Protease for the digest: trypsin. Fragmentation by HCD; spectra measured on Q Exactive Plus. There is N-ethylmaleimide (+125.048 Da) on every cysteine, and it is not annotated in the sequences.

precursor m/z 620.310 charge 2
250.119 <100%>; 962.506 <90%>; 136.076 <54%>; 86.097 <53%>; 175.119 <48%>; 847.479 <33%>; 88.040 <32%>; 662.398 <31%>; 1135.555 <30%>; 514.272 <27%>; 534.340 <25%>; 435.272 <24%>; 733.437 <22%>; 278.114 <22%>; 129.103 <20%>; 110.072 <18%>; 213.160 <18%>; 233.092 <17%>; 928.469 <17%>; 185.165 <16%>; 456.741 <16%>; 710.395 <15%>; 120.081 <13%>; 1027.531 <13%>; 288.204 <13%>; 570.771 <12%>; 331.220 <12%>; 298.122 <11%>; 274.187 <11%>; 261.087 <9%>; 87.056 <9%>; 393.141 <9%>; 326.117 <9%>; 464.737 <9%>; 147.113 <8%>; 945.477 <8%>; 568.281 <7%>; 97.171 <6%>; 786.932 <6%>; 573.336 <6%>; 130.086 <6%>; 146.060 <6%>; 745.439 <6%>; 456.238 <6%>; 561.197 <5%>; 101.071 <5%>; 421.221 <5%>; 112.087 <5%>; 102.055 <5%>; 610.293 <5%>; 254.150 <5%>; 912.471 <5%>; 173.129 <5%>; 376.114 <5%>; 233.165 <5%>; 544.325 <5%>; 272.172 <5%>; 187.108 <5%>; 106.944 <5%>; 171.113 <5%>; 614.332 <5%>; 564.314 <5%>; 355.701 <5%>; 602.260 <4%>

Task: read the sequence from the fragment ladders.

Precursor m/z 620.310 at 2+ works out to 1238.605 Da neutral mass.

y ladder as read from the C-terminus, with water plus a proton (19.018) as the base:
y1 175.119: +156.101 = R
y2 288.204: +113.085 = L/I
y3 435.272: +147.068 = F
y4 534.340: +99.068 = V
y5 662.398: +128.058 = Q
y6 733.437: +71.039 = A
y7 847.479: +114.042 = N
y8 962.506: +115.027 = D
Last y ion to MH+: 277.11 = a gap, perhaps N + Y

From a start of one proton (1.007), the b ions read from the N-terminal end:
b2 278.114: +277.107 = a gap, perhaps N + Y
b3 393.141: +115.027 = D

Putting the steps together: [gap 277.107]DNAQVFLR. This is not a full sequence. I and L are not distinguished.

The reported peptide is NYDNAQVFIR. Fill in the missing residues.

277.107 Da is NY, whose residues add up to 277.106.
Peptide mass: 1238.604 Da (calculated).

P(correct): 0.99
What each peak is: y1 at 175.119, y2 at 288.204, y3 at 435.272, y4 at 534.340, y5 at 662.398, y6 at 733.437, y7 at 847.479, y8 at 962.506, b2 at 278.114, b3 at 393.141, y8-NH3 at 945.477, b2-NH3 at 261.087, b3-NH3 at 376.114, b5-NH3 at 561.197, a1 at 87.056, a2 at 250.119, imm(L/I) at 86.097, imm(D) at 88.040, imm(Q) at 101.071, imm(R-NH3) at 112.087, imm(F) at 120.081, imm(Y) at 136.076